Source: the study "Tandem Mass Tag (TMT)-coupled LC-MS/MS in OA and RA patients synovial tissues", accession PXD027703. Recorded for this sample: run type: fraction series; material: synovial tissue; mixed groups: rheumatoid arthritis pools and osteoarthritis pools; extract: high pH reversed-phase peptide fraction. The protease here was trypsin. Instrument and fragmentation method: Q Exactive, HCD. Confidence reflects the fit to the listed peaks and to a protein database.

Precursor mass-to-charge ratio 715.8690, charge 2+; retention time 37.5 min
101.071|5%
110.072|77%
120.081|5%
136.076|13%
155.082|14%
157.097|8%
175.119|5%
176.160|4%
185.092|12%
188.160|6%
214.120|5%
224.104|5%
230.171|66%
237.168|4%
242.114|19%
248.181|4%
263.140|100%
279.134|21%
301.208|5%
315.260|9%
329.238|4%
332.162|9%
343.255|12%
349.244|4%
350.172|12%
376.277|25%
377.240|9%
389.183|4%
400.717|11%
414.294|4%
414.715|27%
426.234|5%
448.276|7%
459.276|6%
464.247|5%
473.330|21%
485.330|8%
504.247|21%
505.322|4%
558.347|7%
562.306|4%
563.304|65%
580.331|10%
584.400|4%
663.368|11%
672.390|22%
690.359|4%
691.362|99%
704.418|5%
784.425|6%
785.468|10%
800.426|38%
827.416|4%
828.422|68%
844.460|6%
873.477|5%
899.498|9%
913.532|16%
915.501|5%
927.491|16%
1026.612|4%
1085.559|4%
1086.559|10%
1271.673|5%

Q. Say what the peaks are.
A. 263.140 y2 +PF; 350.172 y3 +S; 504.247 y5 +PG; 377.240 b1 +[TMT6plex]-F; 448.276 b2 +A; 563.304 b3 +D; 691.362 b4 +Q; 828.422 b5 +H; 414.715 b5++; 927.491 b6 +V; 464.247 b6++; 332.162 y3-H2O; 389.183 y4-H2O; 349.244 a1; 663.368 a4; 800.426 a5; 899.498 a6; 155.082 internal PG; 157.097 internal SP-CO; 185.092 internal SP; 224.104 internal PGS-H2O; 242.114 internal PGS; 101.071 imm. Q; 110.072 imm. H; 120.081 imm. F; 230.171 cleaved tag

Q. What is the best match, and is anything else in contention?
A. [TMT6plex]-FADQHVPGSPF
Certainty: 0.99

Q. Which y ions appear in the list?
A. y2, y3 and y5.

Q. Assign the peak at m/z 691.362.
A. m/z 691.362 represents b4, namely the first 4 residues (FADQ), charge 1+.

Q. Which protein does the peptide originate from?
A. Filamin-A (FLNA, P21333), residues 2120 to 2130.

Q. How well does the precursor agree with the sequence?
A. theoretical_mz=715.8669; error=+2.9 ppm.